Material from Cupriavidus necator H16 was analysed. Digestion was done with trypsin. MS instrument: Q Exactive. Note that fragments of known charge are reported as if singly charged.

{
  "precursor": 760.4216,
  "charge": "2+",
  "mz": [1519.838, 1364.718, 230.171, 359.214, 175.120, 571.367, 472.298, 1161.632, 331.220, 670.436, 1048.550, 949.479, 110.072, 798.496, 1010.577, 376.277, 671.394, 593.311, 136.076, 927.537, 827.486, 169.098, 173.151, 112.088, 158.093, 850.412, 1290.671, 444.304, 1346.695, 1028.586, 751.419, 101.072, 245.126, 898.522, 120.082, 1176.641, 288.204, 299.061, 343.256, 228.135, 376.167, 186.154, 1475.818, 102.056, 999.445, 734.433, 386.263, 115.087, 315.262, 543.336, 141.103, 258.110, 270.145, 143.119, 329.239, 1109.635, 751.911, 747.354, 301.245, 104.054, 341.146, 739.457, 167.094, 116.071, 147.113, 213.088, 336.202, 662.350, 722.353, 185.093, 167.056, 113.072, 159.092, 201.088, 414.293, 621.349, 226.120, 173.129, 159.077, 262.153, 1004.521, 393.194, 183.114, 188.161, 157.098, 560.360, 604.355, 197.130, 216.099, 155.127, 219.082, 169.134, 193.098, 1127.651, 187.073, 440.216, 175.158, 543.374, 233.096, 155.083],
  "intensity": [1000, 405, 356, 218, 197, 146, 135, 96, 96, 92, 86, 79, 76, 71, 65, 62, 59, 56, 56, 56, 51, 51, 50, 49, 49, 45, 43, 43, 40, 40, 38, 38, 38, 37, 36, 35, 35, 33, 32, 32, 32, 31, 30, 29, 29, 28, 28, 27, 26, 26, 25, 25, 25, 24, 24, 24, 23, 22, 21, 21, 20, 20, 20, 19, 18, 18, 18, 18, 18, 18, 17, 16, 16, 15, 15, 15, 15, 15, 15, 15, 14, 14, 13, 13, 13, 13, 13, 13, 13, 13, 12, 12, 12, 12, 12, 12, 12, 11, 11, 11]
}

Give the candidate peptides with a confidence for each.
1) [TMT6plex]-EIVVQETVMSR (99%)

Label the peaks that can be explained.
175.120 = y1, 262.153 = y2, 393.194 = y3, 593.311 = y5, 722.353 = y6, 850.412 = y7, 949.479 = y8, 1048.550 = y9, 1161.632 = y10, 359.214 = b1, 472.298 = b2, 571.367 = b3, 670.436 = b4, 798.496 = b5, 927.537 = b6, 1028.586 = b7, 1127.651 = b8, 158.093 = y1-NH3, 245.126 = y2-NH3, 376.167 = y3-NH3, 1010.577 = b7-H2O, 1109.635 = b8-H2O, 331.220 = a1, 444.304 = a2, 543.374 = a3, 751.419 = parent-H2O++, 751.911 = parent-NH3++, 1519.838 = parent, 101.072 = Imm-Q, 102.056 = Imm-E, 104.054 = Imm-M, 112.088 = Imm-R-NH3, 230.171 = whole tag